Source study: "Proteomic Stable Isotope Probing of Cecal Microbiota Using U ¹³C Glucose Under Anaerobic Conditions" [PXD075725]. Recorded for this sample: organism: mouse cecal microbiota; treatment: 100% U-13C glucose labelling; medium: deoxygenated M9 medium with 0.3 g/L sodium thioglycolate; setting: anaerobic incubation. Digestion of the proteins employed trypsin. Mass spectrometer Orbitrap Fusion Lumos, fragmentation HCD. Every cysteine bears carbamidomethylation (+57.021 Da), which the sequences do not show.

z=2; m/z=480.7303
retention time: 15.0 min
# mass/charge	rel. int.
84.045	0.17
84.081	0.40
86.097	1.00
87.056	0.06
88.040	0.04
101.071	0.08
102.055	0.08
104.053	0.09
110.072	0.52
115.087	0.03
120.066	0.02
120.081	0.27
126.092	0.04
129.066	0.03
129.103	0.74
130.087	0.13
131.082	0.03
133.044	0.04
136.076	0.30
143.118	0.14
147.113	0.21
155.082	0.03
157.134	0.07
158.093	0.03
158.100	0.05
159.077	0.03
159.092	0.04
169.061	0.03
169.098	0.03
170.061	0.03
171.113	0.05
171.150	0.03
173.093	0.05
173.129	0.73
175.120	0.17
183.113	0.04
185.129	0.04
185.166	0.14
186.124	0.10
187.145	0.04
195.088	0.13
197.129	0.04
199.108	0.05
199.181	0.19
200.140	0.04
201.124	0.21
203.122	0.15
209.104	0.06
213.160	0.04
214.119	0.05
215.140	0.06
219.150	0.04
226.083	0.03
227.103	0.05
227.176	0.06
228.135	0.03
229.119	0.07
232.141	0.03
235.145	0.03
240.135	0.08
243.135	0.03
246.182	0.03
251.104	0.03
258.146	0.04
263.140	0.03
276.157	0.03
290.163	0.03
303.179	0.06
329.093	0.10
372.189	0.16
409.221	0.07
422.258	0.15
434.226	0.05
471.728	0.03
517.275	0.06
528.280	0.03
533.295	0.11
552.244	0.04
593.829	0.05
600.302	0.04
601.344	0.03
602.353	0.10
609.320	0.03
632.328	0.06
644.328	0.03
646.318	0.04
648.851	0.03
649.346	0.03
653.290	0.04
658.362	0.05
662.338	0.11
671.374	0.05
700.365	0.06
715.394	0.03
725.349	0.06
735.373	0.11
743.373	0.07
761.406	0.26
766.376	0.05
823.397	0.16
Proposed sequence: HGLEDSFR [0.98]
Calculated mass: 959.4461 Da; Error: -0.0 ppm; Precursor neutral mass: 959.446 Da
Assigned peaks: {"imm L/I": 86.097, "imm H": 110.072, "imm F": 120.081, "imm E-H2O": 84.045, "y1": 175.120, "y7": 823.397, "b2": 195.088, "imm E": 102.055, "y3": 409.221, "y6": 766.376, "imm D": 88.040, "b5": 552.244, "y5": 653.290, "precursor-H2O^2": 471.728, "b3-H2O": 290.163, "y1-NH3": 158.093}